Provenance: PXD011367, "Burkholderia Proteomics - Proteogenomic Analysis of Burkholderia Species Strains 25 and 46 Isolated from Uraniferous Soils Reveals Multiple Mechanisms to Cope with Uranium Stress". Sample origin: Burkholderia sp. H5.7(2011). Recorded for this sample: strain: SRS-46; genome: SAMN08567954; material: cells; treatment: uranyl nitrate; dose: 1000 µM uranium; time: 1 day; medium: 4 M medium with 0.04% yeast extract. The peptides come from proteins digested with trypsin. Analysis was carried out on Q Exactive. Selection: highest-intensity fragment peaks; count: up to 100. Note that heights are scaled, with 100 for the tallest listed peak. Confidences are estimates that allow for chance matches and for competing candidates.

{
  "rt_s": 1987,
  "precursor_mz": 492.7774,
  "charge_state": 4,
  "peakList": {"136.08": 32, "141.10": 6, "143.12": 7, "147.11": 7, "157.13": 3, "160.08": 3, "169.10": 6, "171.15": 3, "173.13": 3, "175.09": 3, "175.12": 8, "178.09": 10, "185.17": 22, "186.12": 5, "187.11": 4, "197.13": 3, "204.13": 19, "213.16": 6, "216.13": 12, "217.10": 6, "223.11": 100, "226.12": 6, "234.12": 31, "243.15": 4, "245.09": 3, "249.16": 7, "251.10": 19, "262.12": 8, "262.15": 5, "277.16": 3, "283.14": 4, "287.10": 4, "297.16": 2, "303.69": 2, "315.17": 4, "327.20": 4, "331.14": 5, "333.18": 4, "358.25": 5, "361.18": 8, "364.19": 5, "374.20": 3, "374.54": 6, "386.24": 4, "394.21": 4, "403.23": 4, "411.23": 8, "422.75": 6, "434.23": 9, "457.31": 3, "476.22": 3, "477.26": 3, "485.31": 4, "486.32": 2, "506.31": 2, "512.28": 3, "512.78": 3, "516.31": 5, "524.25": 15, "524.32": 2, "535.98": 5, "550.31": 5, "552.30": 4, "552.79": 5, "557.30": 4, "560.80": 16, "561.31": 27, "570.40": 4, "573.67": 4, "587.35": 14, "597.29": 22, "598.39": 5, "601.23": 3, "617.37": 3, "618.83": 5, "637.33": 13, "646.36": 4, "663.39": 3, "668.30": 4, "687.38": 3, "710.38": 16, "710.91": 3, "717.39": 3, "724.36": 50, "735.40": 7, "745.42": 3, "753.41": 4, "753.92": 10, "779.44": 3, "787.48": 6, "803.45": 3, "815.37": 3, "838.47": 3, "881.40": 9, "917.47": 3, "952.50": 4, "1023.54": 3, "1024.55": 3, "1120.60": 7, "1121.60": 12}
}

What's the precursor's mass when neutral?
Result 1967.080 Da; calc: (m/z − 1.00728) × 4.

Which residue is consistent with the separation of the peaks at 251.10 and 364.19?
Gap 113.09: leucine or isoleucine (L/I), residue mass 113.08.

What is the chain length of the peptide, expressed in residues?
Residue count: 18.

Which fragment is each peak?
147.11 is y1, 204.13 is y2, 333.18 is y3, 434.23 is y4, 597.29 is y5, 710.38 is y6, 838.47 is y7, 952.50 is y8, 1023.54 is y9, 512.28 is y9^2, 1120.60 is y10, 560.80 is y10^2, 374.20 is y10^3, 753.41 is y14^2, 251.10 is b2, 364.19 is b3, 735.40 is b7, 186.12 is y2-H2O, 187.11 is y2-NH3, 315.17 is y3-H2O, 717.39 is b7-H2O, 557.30 is b11-NH3^2, 223.11 is a2, 283.14 is internal PAN, 386.24 is internal SKGI, 411.23 is internal PANK, 524.32 is internal PANKI, 687.38 is internal PANKIY, 136.08 is immonium Y, 512.78 is y9^2 isotope, 1024.55 is y9 isotope

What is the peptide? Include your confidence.
* SYLVSKGIPANKIYTEGK [very high, 99%]